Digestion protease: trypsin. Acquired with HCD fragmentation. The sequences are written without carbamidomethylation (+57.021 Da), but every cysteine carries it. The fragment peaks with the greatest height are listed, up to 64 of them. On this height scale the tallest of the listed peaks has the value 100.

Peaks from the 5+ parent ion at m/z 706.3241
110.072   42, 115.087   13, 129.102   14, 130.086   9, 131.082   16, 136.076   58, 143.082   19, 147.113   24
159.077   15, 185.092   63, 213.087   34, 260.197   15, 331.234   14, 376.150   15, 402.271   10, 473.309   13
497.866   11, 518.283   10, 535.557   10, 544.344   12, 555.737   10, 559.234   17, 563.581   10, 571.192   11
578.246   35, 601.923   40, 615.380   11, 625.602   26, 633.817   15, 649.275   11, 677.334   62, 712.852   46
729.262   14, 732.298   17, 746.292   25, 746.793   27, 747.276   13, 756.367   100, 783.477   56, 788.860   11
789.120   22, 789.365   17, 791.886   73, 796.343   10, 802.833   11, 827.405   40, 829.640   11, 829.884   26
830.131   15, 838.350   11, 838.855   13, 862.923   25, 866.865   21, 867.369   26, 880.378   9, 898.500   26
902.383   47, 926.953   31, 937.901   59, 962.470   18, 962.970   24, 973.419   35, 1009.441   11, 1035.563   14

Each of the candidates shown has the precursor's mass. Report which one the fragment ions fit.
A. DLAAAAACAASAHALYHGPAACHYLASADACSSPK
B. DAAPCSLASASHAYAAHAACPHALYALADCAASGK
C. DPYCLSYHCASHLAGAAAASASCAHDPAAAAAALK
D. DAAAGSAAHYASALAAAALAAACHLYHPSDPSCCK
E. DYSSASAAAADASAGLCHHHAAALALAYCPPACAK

Select C (DPYCLSYHCASHLAGAAAASASCAHDPAAAAAALK). Matching b and y ions: 1 for A, 1 for B, 35 for C, 1 for D and 1 for E.

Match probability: 99%
Ions assigned: 110.07 [Imm-H], 115.09 [int. AA-CO], 129.10 [y1-H2O], 130.09 [y1-NH3], 131.08 [int. AS-CO], 136.08 [Imm-Y], 143.08 [int. AA], 147.11 [y1], 159.08 [int. AS], 185.09 [a2], 213.09 [b2], 260.20 [y2], 331.23 [y3], 376.15 [b3], 402.27 [y4], 473.31 [y5], 497.87 [b12(3+)], 518.28 [y11(2+)], 535.56 [b13(3+)], 544.34 [y6], 559.23 [b14(3+)], 578.25 [b15(3+)], 601.92 [b16(3+)], 615.38 [y7], 625.60 [b17(3+)], 633.82 [y13(2+)], 677.33 [y14(2+)], 712.85 [y15(2+)], 746.29 [b12(2+)], 746.79 [b12(2+) 13C], 756.37 [y16(2+)], 783.48 [y9], 791.89 [y17(2+)], 802.83 [b13(2+)], 827.41 [y18(2+)], 838.35 [b14(2+)], 838.86 [b14(2+) 13C], 862.92 [y19(2+)], 866.87 [b15(2+)], 867.37 [b15(2+) 13C], 898.50 [y10], 902.38 [b16(2+)], 926.95 [y21(2+)], 937.90 [b17(2+)], 962.47 [y22(2+)], 962.97 [y22(2+) 13C], 973.42 [b18(2+)], 1035.56 [y11]